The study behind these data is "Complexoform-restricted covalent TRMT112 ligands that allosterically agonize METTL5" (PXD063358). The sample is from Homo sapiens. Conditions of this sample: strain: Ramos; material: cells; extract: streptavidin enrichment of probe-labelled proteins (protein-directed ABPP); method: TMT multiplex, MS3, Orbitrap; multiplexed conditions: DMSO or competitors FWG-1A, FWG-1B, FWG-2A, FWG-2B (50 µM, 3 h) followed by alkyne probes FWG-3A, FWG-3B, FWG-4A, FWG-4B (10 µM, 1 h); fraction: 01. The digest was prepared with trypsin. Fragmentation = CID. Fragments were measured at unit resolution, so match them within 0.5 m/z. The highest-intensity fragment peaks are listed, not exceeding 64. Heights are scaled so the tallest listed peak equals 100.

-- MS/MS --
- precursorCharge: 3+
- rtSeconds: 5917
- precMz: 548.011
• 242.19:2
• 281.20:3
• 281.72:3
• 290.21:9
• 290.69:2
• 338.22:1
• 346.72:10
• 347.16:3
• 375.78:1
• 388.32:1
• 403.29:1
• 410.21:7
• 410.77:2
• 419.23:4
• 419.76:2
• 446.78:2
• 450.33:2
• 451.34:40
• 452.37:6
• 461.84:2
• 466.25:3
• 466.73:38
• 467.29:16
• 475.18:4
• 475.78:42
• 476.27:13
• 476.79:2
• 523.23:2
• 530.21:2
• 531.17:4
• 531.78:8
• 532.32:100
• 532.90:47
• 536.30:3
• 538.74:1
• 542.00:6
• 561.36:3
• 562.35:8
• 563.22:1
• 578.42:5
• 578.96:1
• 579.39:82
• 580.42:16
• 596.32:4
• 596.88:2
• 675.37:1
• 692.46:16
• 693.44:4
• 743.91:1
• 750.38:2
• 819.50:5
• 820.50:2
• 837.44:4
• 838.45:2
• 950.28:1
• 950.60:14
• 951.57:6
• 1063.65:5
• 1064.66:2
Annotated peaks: y1 = 451.34, y2 = 579.39, y2^2 = 290.21, y3 = 692.46, y3^2 = 346.72, b5 = 837.44, b5^2 = 419.23, b6 = 950.60, b6^2 = 475.78, b7 = 1063.65, b7^2 = 532.32, b8^2 = 596.32, y2-H2O = 561.36, y2-NH3 = 562.35, b5-H2O = 819.50, b5-H2O^2 = 410.21, b6-H2O^2 = 466.73, y1 iso1 = 452.37, y2-NH3 iso1 = 563.22, y2 iso1 = 580.42, y3 iso1 = 693.44, b5 iso1 = 838.45, b6 iso1 = 951.57, b7 iso1 = 1064.66
Best candidate: [+304.2071]-IGFQSLIQK[+304.2071]
Confidence in the match: 99%
Other contenders: none
Elemental formula: C64[13C]14H130N14[15N]4O19; Intensity explained: 74%; From protein: Myotubularin-related protein 12 (MTMR12, Q9C0I1); Location: 417-425; Species: Homo sapiens; Order not shown by the fragments: I1-S5